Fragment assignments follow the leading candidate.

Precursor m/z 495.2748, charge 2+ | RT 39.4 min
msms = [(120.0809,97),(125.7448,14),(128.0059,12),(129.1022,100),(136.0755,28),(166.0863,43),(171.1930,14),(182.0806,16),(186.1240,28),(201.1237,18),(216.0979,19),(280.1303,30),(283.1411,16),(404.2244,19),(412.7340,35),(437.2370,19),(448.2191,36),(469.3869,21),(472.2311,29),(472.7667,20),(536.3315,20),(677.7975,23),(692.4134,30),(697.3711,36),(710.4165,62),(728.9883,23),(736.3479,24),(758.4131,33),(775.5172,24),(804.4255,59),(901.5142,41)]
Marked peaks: [(166.0863, "y1"), (280.1303, "y2"), (448.2191, "y4"), (804.4255, "y7"), (186.1240, "b2"), (710.4165, "b7"), (412.7340, "b8++"), (692.4134, "b7-H2O"), (404.2244, "b8-NH3++"), (283.1411, "internal PAN"), (120.0809, "imm. F")]
ID: GKLKDPANF - 98%
Mods: none; From protein: NAD(P)H dehydrogenase [quinone] 1 (NQO1, P15559)

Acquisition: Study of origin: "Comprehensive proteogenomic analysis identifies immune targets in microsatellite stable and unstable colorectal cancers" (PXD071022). Sampled organism(s): Homo sapiens. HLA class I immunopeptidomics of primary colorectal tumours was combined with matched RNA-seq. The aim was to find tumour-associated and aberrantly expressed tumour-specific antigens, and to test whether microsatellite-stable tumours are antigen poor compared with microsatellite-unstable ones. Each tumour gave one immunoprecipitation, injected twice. The sample: material: primary tumor tissue (colon); clinical group: colorectal adenocarcinoma; extract: HLA class I peptides (W6/32 immunoprecipitation). Take into account that no protease digestion was applied to these peptides. The data come from Orbitrap Ascend.